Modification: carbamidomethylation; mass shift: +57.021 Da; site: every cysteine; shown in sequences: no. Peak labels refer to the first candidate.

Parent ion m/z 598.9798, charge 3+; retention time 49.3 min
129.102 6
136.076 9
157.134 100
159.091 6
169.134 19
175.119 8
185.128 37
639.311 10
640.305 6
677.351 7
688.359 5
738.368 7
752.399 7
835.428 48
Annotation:
175.119 → y1+ +R
639.311 → y4+ +WFM
738.368 → y5+ +V
835.428 → y6+ +P
185.128 → b2+ +AL
752.399 → b8+
157.134 → a2+
159.091 → immonium W
Proposed peptides:
  ALAGDRPAHAPVWFMR | 90%
Modified residues: none; Formula: C82H123N25O19S; Theoretical neutral mass: 1793.9148 Da; Error: +1.6 ppm; Matched intensity: 81%; Bonds covered: 6 of 15; Residues the ladder does not order: A1-L2, A3-A8, H9-A10, W13-M15

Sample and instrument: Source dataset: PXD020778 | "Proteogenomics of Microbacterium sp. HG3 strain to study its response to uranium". The sample was taken from Microbacterium sp. The sample: strain: HG3. Protease: trypsin. Measured on Q Exactive HF.